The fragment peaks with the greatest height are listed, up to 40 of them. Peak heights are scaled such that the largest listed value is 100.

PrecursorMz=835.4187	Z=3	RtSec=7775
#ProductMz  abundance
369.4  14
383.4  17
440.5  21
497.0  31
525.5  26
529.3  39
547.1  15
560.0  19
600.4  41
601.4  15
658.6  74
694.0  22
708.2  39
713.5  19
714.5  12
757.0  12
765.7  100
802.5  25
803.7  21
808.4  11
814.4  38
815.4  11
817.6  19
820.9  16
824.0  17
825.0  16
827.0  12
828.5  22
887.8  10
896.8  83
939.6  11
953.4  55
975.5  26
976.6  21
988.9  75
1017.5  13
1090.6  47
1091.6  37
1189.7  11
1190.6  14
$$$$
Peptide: (tmt)-REHINLGC(triox)DVDFDIAGPSIR
Reliability: 85%
Next best: other 15%
Modifications: a TMT 6/10/11-plex tag on the N-terminus and trioxidation on C8
Chemical formula: C103[13C]4H171N30[15N]O36S
Calculated mass: 2503.2328 Da
Precursor error: +0.6 ppm
Protein: Non-selective voltage-gated ion channel VDAC1 (Vdac1, Q60932)
Location: 133-152
Peak labels: y5 529.3, y6 +A 600.4, y7 +I 713.5, y8 +D 828.5, y9 +F 975.5, y10 +D 1090.6, y11 +V 1189.7, y14 2+ +GC(triox)D 757.0, b4 2+ 383.4, b5 2+ +N 440.5, b6 2+ +L 497.0, b7 2+ +G 525.5, b9 2+ +C(triox)D 658.6, b10 2+ +V 708.2, b11 2+ +D 765.7, b12 3+ +F 560.0, b13 2+ +D 896.8, b14 2+ +I 953.4, b15 2+ +A 988.9, y6 M+1 601.4, y10 M+1 1091.6

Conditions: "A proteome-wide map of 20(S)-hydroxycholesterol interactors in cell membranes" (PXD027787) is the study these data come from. This sample is of Mus musculus origin. Conditions of this sample: strain: NIH3T3; material: cell lysate; extract: biotinylated 20(S)-hydroxycholesterol probe pulldown; method: TMT6plex labelling, real-time search. Cleaved with trypsin. The fragmentation method was CID. Fragment masses are of low resolution, good to about 0.5 m/z.